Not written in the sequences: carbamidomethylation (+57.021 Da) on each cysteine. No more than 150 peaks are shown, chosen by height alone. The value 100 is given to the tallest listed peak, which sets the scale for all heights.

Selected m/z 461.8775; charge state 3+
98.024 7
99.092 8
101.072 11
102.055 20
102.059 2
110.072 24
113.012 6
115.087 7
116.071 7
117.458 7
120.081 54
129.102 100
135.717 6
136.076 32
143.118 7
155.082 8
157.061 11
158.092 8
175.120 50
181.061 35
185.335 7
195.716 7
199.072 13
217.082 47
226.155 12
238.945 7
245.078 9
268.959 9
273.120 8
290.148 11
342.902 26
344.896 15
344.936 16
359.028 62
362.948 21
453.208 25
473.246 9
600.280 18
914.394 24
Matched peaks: 175.120 y1, 290.148 y2, 453.208 y3, 600.280 y4, 914.394 y7, 245.078 b2, 158.092 y1-NH3, 273.120 y2-NH3, 217.082 a2, 101.072 Imm-Q, 102.055 Imm-E, 120.081 Imm-F, 136.076 Imm-Y
Peptide matches:
1. DEPKGEQFYDR | high
Chemical formula: C60H86N16O22 | Precursor error: +0.3 ppm | Matched intensity: 42% | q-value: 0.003 | From protein: Secreted phosphoprotein 24 (Spp2, Q62740) | Protein positions: 163-173 | Measured neutral mass: 1382.611 Da | Specificity: one end was not made by the enzyme

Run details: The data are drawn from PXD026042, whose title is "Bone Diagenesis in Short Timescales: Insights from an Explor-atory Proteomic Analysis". The sample is from Rattus rattus. Recorded for this sample: material: limb bone; extract: acid-insoluble guanidine hydrochloride extract. Proteins were cut into peptides with trypsin. Data acquired on Q Exactive HF.